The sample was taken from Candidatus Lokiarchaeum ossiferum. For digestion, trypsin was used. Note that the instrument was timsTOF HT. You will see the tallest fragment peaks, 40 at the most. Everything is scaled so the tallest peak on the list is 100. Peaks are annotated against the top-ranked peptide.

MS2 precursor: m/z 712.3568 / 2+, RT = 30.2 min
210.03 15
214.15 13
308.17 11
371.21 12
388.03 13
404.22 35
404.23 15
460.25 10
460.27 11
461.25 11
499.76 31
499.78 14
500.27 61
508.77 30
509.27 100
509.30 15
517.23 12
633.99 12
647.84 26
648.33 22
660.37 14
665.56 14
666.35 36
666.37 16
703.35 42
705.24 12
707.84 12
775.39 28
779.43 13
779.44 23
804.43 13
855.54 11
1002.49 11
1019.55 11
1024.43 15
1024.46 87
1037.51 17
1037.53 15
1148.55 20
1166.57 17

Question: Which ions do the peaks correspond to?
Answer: y3 +QTR 404.23, y5 +YV 666.35, y6 +L 779.44, y8 +EE 1037.53, y9 +E 1166.57, y10^2 +K 647.84, b9 1148.55, b8-H2O 1002.49, p-H2O^2 703.35

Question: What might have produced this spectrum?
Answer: (ac)-SKEEELYVQTR
Confidence: 99%